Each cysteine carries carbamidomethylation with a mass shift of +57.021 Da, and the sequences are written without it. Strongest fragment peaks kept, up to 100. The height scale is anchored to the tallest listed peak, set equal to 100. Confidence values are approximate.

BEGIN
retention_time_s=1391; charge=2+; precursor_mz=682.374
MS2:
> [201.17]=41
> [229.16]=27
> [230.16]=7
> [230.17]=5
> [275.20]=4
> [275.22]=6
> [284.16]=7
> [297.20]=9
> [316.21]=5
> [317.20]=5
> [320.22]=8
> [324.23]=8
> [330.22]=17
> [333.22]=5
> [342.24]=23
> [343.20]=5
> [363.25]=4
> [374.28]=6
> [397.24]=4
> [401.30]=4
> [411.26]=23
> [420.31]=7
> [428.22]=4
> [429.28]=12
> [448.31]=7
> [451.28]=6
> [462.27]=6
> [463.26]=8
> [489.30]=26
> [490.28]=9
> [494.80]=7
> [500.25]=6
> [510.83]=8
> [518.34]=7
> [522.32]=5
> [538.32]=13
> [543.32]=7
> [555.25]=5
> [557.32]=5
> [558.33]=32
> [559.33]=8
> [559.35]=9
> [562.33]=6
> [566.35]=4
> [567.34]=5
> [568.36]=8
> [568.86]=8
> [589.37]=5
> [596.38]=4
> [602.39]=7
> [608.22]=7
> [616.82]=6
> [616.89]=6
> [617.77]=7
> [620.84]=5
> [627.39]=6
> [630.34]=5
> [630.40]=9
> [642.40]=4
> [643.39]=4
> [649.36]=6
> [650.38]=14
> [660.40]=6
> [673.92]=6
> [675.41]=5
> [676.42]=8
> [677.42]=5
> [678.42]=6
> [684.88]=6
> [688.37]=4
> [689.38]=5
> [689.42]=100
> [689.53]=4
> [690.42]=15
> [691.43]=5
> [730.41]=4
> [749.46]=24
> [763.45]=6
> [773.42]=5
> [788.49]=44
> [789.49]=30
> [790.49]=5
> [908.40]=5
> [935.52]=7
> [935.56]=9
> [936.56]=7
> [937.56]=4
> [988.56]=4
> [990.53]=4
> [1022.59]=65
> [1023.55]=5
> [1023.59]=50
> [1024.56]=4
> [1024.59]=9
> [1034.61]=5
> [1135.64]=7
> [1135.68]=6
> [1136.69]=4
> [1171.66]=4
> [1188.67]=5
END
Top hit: DIISFVSLDVQK (99%)
Modified residues: none
Theoretical neutral mass: 1362.7395 Da
Matched intensity: 46%
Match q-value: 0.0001
Observed mass: 1362.733 Da
Residues whose order the peaks leave open: D1-I2, Q11-K12
Peak annotations:
m/z 201.17: a2
m/z 229.16: b2
m/z 275.22: y2
m/z 324.23: b3-H2O
m/z 342.24: b3
m/z 374.28: y3
m/z 401.30: a4
m/z 411.26: b4-H2O
m/z 429.28: b4
m/z 489.30: y4
m/z 490.28: y4 M+1
m/z 558.33: b5-H2O
m/z 559.33: b5-H2O M+1
m/z 602.39: y5
m/z 675.41: b6
m/z 689.42: y6
m/z 788.49: y7
m/z 935.56: y8
m/z 936.56: y8 M+1
m/z 990.53: b9
m/z 1022.59: y9
m/z 1023.55: y9 M+1
m/z 1135.64: y10

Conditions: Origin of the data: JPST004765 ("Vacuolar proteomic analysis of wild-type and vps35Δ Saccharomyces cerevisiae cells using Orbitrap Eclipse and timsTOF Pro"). The sample was sourced from Saccharomyces cerevisiae. Sample conditions: strain: BY4741; material: isolated vacuoles; genotype: vps35 deletion; time: stationary phase. Digestion: trypsin. MS2 resolution: low (0.5 m/z tolerance).